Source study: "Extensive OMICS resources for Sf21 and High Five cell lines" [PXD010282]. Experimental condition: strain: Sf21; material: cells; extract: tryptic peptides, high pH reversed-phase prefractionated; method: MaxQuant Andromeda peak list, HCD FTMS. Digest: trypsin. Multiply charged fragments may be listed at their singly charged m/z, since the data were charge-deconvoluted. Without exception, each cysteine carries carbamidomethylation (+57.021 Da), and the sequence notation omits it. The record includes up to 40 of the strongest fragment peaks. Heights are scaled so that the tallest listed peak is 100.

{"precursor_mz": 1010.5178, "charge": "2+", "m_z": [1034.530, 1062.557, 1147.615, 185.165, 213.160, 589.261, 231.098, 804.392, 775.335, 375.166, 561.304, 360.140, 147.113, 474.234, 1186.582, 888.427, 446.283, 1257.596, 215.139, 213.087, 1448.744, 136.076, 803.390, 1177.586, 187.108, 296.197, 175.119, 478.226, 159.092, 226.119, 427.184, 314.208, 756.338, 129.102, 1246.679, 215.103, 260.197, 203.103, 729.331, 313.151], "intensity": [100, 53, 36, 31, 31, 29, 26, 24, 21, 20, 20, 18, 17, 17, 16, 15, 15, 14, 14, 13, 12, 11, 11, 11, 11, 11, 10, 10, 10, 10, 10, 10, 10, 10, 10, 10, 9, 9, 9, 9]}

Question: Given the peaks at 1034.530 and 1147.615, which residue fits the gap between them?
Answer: The match is leucine or isoleucine (L/I): gap 113.085, residue mass 113.084.

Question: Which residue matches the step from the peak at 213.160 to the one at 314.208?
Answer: Observed difference: 101.048. Matching residue: threonine (T). Residue mass: 101.048.

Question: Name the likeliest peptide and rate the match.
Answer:
1) VLTEESDVLPYNVDWIK 99%

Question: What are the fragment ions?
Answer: {"y1": 147.113, "y2": 260.197, "y4": 561.304, "y8": 1034.530, "y9": 1147.615, "y10": 1246.679, "y12": 1448.744, "b2": 213.160, "b3": 314.208, "y1-H2O": 129.102, "b3-H2O": 296.197, "b7-H2O": 756.338, "a2": 185.165, "internal DV-CO": 187.108, "internal TE-CO": 203.103, "internal TE-H2O": 213.087, "internal DV": 215.103, "internal LT": 215.139, "internal TE": 231.098, "internal TEE": 360.140, "internal PYN": 375.166, "internal PYNV": 474.234, "internal PYNVD": 589.261, "imm. Y": 136.076, "imm. W": 159.092}

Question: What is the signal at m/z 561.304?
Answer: What appears at m/z 561.304 is y4, namely the last 4 residues (DWIK), charge 1+.

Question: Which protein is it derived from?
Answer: D-2-hydroxyglutarate dehydrogenase, mitochondrial (LOC118281643, A0A2H1V529, Spodoptera frugiperda), residues 64 to 80.

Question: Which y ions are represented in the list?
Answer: y1, y2, y4, y8, y9, y10 and y12.

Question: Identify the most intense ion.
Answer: The peak at m/z 1034.530 belongs to y8, i.e. the last 8 residues (PYNVDWIK), charge 1+.